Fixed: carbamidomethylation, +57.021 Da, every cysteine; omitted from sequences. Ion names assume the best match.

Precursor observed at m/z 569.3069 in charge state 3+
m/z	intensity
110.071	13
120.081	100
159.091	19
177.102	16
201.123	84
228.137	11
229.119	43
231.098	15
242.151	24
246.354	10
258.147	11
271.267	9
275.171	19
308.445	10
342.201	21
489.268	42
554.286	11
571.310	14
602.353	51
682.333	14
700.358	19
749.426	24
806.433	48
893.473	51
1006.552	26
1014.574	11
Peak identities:
* 275.17 = y(2) +QK
* 489.27 = y(4) +DV
* 602.35 = y(5) +L
* 749.43 = y(6) +F
* 806.43 = y(7) +G
* 893.47 = y(8) +S
* 1006.55 = y(9) +L
* 229.12 = b(2) +DL
* 342.20 = b(3) +L
* 571.31 = b(5) +QT
* 700.36 = b(6) +E
* 258.15 = y(2)-NH3
* 554.29 = b(5)-NH3
* 682.33 = b(6)-H2O
* 201.12 = a(2)
* 228.14 = int VQ
* 231.10 = int TE
* 242.15 = int LQ
* 120.08 = Imm-F
Interpretation: DLLQTELSGFLDVQK 99%
Modified residues: none
Mass error: +3.2 ppm
Matched intensity: 88%
Source protein: Protein S100-A1 (S100a1, P56565)
Protein's organism: Mus musculus
Neutral mass: 1704.899 Da

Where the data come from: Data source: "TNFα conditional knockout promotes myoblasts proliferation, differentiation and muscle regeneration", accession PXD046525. The sample was obtained from Mus musculus. Recorded for this sample: material: primary myoblasts; genotype: floxed control (Tnf flox); time: 2 days differentiation; extract: nuclear protein fraction. The peptides come from proteins digested with trypsin. Measured on Orbitrap Exploris 480 (HCD).